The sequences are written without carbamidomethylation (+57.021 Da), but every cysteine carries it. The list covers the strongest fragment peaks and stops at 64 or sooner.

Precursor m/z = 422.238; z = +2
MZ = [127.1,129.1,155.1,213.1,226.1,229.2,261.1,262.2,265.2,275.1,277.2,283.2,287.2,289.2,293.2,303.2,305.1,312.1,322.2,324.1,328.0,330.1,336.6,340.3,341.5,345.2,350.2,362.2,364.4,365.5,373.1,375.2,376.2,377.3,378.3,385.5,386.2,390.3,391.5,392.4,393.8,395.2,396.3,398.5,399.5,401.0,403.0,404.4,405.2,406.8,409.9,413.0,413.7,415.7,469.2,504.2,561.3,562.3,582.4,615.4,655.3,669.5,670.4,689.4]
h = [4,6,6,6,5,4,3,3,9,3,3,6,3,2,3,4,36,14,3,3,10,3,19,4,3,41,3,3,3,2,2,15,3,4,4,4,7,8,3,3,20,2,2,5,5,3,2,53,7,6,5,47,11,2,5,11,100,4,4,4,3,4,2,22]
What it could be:
  GPKGELSR (0.99)
Modified residues: none
Chemical formula: C35H62N12O12
Matched intensity: 54%
Backbone bonds with an ion: 6 of 7
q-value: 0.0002
Protein's organism: Staphylococcus aureus
Stretches of unproven order: S7-R8
Explained peaks: 127.1 a2, 155.1 b2, 262.2 y2, 265.2 b3-H2O, 283.2 b3, 312.1 a4, 322.2 b4-H2O, 340.3 b4, 345.2 y6++, 375.2 y3, 376.2 y3 iso1, 393.8 y7++, 413.0 prec-H2O++, 469.2 b5, 504.2 y4, 561.3 y5, 562.3 y5 iso1, 582.4 b6, 689.4 y6

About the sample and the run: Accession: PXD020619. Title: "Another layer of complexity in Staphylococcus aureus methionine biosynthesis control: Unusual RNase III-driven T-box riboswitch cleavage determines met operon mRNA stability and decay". The sample originates from Staphylococcus aureus subsp. aureus str. Newman. Proteins were cut into peptides with trypsin. How were the ions fragmented? By CID. Fragment m/z values are accurate only to about 0.5.